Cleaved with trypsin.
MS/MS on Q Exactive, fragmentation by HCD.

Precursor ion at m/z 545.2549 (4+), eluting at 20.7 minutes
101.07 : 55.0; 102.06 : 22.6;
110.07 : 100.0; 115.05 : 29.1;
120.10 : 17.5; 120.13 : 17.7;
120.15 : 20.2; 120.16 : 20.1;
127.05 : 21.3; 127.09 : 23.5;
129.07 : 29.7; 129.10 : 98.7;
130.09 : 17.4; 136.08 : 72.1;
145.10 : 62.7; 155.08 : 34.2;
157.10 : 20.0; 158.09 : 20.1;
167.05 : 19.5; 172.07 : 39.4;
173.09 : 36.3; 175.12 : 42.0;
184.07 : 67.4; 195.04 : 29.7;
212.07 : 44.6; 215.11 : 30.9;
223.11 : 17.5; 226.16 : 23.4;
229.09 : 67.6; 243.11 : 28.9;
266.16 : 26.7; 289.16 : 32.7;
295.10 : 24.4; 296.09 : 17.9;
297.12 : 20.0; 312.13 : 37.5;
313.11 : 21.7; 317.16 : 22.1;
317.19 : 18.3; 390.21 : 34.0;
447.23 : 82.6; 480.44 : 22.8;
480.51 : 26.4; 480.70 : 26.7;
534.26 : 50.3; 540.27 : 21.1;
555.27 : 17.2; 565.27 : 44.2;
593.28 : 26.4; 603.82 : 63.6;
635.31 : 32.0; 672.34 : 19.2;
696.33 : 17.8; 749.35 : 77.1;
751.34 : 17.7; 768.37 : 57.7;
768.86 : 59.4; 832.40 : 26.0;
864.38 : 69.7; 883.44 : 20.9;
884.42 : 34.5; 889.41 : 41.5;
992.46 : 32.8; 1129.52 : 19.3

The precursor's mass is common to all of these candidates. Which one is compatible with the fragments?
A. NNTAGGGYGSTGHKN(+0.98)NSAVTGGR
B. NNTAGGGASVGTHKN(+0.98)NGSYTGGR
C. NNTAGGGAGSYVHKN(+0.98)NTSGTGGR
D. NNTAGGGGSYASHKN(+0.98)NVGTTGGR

NNTAGGGAGSYVHKN(+0.98)NTSGTGGR, choice C. How many b and y ions match? 8 for A, 9 for B, 18 for C and 8 for D.

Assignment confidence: high
What each peak is: 101.07 is internal AG-CO, 110.07 is imm(H), 115.05 is internal GG, 129.07 is internal AG, 136.08 is imm(Y), 145.10 is internal TA-CO, 155.08 is internal TA-H2O, 158.09 is y1-NH3, 172.07 is internal GGG, 173.09 is internal TA, 175.12 is y1, 212.07 is b2-NH3, 215.11 is y2-NH3, 229.09 is b2, 243.11 is internal AGGG, 266.16 is internal HK, 289.16 is y3, 312.13 is b3-H2O, 313.11 is b3-NH3, 390.21 is y4, 447.23 is y5, 534.26 is y6, 555.27 is y17+++, 565.27 is y11++, 593.28 is y19+++, 635.31 is y7, 696.33 is y13++, 749.35 is y8, 768.37 is y15++, 768.86 is y15++ 13C, 832.40 is y17++, 864.38 is y9, 889.41 is y19++, 992.46 is y10, 1129.52 is y11